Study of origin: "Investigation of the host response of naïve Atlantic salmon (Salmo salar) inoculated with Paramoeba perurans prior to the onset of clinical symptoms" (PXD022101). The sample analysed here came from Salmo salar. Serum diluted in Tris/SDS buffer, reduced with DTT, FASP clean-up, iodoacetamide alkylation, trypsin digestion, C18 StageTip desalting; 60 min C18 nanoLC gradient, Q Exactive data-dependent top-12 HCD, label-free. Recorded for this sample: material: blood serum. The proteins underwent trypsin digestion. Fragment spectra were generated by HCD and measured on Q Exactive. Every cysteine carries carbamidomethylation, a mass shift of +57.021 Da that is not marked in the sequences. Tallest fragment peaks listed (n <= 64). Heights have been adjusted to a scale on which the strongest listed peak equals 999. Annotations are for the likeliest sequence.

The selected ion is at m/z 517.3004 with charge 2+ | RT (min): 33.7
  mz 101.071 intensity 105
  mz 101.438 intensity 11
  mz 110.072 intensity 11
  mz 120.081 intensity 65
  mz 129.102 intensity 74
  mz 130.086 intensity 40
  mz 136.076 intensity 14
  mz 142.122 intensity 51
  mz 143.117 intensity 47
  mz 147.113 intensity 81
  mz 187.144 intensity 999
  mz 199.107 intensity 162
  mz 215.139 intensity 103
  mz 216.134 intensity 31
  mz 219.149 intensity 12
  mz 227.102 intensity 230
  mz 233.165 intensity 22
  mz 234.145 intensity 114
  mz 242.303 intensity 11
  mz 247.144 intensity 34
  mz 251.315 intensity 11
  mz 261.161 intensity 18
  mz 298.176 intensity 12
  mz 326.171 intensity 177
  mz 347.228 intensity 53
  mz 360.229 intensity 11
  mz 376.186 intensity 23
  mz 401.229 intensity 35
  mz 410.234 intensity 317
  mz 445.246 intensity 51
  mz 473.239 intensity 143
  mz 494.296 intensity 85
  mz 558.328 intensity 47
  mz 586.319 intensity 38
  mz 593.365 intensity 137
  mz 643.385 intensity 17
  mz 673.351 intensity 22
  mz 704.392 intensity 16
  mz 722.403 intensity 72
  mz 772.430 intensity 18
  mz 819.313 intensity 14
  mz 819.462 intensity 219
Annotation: [(147.113, "y1 +K"), (234.145, "y2 +S"), (347.228, "y3 +I"), (494.296, "y4 +F"), (593.365, "y5 +V"), (722.403, "y6 +E"), (819.462, "y7 +P"), (410.234, "y7(2+)"), (215.139, "b2 +TI"), (129.102, "y1-H2O"), (130.086, "y1-NH3"), (216.134, "y2-H2O"), (704.392, "y6-H2O"), (401.229, "y7-H2O(2+)"), (187.144, "a2"), (199.107, "int PE-CO"), (219.149, "int VF-CO"), (227.102, "int PE"), (233.165, "int FI-CO"), (247.144, "int VF"), (261.161, "int FI"), (326.171, "int PEV"), (360.229, "int VFI"), (376.186, "int EVF"), (473.239, "int PEVF"), (586.319, "int PEVFI"), (673.351, "int PEVFIS"), (120.081, "immonium F")]
Peptide: TIPEVFISK 0.99
Modifications: none
Formula: C49H80N10O14
Theoretical neutral mass: 1032.5855 Da
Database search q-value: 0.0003
Organism: Salmo salar
Order not shown by the fragments: T1-I2